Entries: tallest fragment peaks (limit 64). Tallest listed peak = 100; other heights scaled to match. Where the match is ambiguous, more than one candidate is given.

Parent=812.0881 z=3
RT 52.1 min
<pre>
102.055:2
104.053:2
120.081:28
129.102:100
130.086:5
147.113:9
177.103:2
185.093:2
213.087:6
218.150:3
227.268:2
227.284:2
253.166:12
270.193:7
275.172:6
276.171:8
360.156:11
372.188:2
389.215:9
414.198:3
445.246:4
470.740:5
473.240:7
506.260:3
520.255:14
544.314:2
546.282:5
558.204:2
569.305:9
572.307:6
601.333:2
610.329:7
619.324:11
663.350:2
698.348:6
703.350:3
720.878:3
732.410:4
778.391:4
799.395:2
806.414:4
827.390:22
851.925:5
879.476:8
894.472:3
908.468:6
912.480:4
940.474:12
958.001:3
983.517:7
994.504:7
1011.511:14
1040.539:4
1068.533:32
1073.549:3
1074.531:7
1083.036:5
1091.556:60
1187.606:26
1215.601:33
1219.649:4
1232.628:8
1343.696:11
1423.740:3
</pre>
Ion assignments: 147.11 = y_1 +K, 218.15 = y_2 +A, 275.17 = y_3 +G, 389.22 = y_4 +N, 520.26 = y_5 +M, 619.32 = y_6 +V, 732.41 = y_7 +I, 879.48 = y_8 +F, 994.50 = y_9 +D, 1091.56 = y_10 +P, 546.28 = y_10^2, 1219.65 = y_11 +K, 610.33 = y_11^2, 1423.74 = y_13 +GF, 1083.04 = y_20^2, 270.19 = b_2 +IR, 569.31 = b_5 +PSD, 698.35 = b_6 +E, 827.39 = b_7 +E, 414.20 = b_7^2, 940.47 = b_8 +L, 470.74 = b_8^2, 1011.51 = b_9 +A, 506.26 = b_9^2, 1068.53 = b_10 +G, 1215.60 = b_11 +F, 1343.70 = b_12 +K, 720.88 = b_13^2 +P, 778.39 = b_14^2 +D, 851.93 = b_15^2 +F, 908.47 = b_16^2 +I, 958.00 = b_17^2 +V, 129.10 = y_1-H2O, 130.09 = y_1-NH3, 372.19 = y_4-NH3, 1073.55 = y_10-H2O, 1074.53 = y_10-NH3, 253.17 = b_2-NH3, 663.35 = b_12-H2O^2, 799.40 = a_7, 912.48 = a_8, 983.52 = a_9, 1040.54 = a_10, 1187.61 = a_11, 806.41 = parent-NH3^3, 185.09 = PS internal, 213.09 = PD internal, 276.17 = FK internal, 360.16 = PDF internal, 473.24 = PDFI internal, 558.20 = PSDEE internal, 572.31 = PDFIV internal, 703.35 = PDFIVM internal, 102.06 = imm E, 104.05 = imm M, 120.08 = imm F
Matches:
  IRPSDEELAGFKPDFIVMNGAK - 99%
Elemental formula: C109H172N28O33S
Error: +2.6 ppm
Matched intensity: 96%
Bond coverage: 18 of 21

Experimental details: The digesting enzyme was trypsin. Peptide fragmentation: HCD.